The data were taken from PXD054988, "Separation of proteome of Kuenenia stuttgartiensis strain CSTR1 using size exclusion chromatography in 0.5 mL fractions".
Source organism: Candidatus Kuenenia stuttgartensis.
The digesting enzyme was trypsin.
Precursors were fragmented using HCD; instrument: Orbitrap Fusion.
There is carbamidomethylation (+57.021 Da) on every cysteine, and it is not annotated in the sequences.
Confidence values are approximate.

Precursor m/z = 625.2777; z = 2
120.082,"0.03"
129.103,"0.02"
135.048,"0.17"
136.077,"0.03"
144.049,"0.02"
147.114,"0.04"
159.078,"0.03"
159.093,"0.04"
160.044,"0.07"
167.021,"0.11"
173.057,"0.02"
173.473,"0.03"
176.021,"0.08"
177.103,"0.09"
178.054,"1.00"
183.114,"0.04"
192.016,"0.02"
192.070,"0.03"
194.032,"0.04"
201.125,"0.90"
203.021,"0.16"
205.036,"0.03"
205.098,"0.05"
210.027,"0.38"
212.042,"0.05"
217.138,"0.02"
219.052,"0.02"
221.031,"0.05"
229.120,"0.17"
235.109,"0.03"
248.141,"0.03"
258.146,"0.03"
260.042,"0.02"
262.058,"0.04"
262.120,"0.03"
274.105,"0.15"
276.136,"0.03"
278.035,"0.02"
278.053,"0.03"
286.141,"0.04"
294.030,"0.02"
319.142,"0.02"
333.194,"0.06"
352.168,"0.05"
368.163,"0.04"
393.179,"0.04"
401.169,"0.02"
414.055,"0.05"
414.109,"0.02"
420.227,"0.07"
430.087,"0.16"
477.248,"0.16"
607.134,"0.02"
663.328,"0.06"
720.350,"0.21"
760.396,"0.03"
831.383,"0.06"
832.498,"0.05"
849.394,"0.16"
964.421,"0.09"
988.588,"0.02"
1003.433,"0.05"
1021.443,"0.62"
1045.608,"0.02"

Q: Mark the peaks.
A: y_1 at 147.114; y_2 at 333.194; y_3 at 420.227; y_4 at 477.248; y_5 at 663.328; y_6 at 720.350; y_7 at 849.394; y_8 at 964.421; y_9 at 1021.443; b_2 at 229.120; b_3 at 286.141; b_4 at 401.169; y_1-H2O at 129.103; y_6-NH3 2+ at 352.168; y_7-H2O at 831.383; y_9-H2O at 1003.433; a_2 at 201.125; a_3 at 258.146; GD internal at 173.057; immonium W at 159.093

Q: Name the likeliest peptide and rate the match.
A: {"DLGDEGWGSWK": 0.99}